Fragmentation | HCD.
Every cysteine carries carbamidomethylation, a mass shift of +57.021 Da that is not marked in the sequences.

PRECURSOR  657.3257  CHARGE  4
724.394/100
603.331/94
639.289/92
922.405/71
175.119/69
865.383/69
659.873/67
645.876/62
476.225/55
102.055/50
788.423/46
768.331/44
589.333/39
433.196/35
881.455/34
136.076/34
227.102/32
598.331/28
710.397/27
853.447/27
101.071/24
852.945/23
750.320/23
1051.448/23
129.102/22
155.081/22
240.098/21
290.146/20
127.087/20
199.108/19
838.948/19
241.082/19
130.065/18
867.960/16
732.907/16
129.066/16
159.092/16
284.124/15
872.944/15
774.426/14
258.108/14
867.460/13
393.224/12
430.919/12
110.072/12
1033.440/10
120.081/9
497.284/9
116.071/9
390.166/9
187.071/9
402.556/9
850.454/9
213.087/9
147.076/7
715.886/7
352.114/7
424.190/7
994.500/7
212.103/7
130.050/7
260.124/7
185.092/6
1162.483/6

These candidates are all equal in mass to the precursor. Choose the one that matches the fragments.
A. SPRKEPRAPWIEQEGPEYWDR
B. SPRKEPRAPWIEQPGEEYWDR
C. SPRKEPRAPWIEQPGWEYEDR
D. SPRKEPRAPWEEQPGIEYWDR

Answer: A, SPRKEPRAPWIEQEGPEYWDR. Matched b and y ions: 19 for A, 14 for B, 10 for C and 10 for D.

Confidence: near certain, 99%
Assigned peaks:
101.07	Q immonium
102.06	E immonium
127.09	int. GP-CO
136.08	Y immonium
155.08	int. GP
159.09	W immonium
175.12	y1
185.09	b2
187.07	int. EG
199.11	int. EP-CO
227.10	int. EP
240.10	int. EQ-H2O
258.11	int. EQ
284.12	int. EGP
290.15	y2
390.17	int. PEY
402.56	b10³⁺
424.19	y6-H2O²⁺
433.20	y6²⁺
476.23	y3
598.33	b5
603.33	b10²⁺
639.29	y4
659.87	b11²⁺
715.89	b12-NH3²⁺
724.39	b12²⁺
750.32	y5-H2O
768.33	y5
788.42	b13²⁺
852.95	b14²⁺
853.45	b14²⁺+i
865.38	y6
872.94	b15-NH3²⁺
881.46	b15²⁺
922.41	y7
994.50	b17²⁺
1033.44	y8-H2O
1051.45	y8
1162.48	y9-NH3